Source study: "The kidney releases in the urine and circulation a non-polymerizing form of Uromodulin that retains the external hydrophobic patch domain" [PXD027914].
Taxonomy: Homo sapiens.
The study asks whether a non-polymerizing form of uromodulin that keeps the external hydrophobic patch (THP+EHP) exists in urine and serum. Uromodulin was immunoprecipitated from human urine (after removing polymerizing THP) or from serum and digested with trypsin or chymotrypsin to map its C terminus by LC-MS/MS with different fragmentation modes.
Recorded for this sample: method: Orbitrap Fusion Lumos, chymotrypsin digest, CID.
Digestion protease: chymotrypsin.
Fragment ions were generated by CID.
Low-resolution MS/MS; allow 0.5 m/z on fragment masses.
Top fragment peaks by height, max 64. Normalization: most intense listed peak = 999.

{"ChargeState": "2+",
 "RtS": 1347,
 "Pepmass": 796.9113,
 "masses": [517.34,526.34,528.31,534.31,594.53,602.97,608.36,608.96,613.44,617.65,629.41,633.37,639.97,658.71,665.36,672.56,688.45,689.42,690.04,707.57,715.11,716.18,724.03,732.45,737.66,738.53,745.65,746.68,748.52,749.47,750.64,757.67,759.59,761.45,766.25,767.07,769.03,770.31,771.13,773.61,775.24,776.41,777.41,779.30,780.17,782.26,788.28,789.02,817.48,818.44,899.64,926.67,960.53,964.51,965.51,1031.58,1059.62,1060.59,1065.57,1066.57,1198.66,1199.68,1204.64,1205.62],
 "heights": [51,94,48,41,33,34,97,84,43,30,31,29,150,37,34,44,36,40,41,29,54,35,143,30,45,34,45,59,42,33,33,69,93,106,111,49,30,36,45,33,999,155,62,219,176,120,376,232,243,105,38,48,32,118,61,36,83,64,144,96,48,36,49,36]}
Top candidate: TNGVRTFPSVRQSSG (confidence 0.99)
Modified residues: none; Calculated mass: 1591.8067 Da; Matched intensity: 34%; Bond coverage: 8 of 14; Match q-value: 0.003; Precursor neutral mass: 1591.808 Da; Peptide ends: one end was not made by the enzyme
What each peak is: 534.31 -> y5; 633.37 -> y6; 817.48 -> y8; 964.51 -> y9; 1065.57 -> y10; 689.42 -> y13++; 528.31 -> b5; 629.41 -> b6; 960.53 -> b9; 1059.62 -> b10; 608.36 -> b11++; 759.59 -> b14++; 517.34 -> y5-NH3; 1204.64 -> y11-NH3; 1198.66 -> b11-NH3; 1031.58 -> a10; 788.28 -> parent-H2O++; 818.44 -> y8 13C; 965.51 -> y9 13C; 1060.59 -> b10 13C; 1066.57 -> y10 13C; 1199.68 -> b11-NH3 13C; 1205.62 -> y11-NH3 13C